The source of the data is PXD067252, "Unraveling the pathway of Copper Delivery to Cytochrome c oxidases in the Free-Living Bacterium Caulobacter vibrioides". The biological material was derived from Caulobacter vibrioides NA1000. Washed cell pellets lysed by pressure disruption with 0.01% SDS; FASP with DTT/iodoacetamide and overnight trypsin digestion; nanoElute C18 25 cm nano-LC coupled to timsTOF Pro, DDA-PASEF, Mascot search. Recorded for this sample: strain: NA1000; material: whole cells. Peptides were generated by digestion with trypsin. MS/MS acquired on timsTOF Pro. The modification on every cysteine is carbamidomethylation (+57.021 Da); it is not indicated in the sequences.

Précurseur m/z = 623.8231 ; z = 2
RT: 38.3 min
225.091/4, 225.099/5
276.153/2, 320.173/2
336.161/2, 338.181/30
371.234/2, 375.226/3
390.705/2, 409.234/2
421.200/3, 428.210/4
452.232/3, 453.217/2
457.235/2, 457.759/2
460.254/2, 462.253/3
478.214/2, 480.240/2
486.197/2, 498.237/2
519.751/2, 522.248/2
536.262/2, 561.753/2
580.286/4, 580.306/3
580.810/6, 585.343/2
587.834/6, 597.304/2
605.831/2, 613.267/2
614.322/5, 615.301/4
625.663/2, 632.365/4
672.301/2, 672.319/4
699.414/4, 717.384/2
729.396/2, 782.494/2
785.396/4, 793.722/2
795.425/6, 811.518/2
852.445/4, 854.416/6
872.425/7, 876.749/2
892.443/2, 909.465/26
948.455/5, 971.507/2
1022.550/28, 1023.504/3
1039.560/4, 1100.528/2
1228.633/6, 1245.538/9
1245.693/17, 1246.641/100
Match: SHLGGYGLSVEK
How sure: 99%
Lower-ranked matches: -
Elemental formula: C55H87N15O18; Monoisotopic mass: 1245.6354 Da; Error: -3.0 ppm; Share of listed intensity explained: 66%; Backbone bonds with an ion: 11 of 11; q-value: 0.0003; Taxon: Caulobacter vibrioides; Residues the ladder does not order: none
Identified fragments:
225.10 → b2
276.15 → y2
320.17 → b3-H2O
338.18 → b3
375.23 → y3
452.23 → b5
462.25 → y4
580.31 → y11 2+
615.30 → prec-NH3 2+
632.37 → y6
672.32 → b7
785.40 → b8
795.43 → y7
852.45 → y8
854.42 → b9-H2O
872.43 → b9
892.44 → y9-NH3
909.47 → y9
971.51 → b10
1022.55 → y10
1100.53 → b11
1246.64 → prec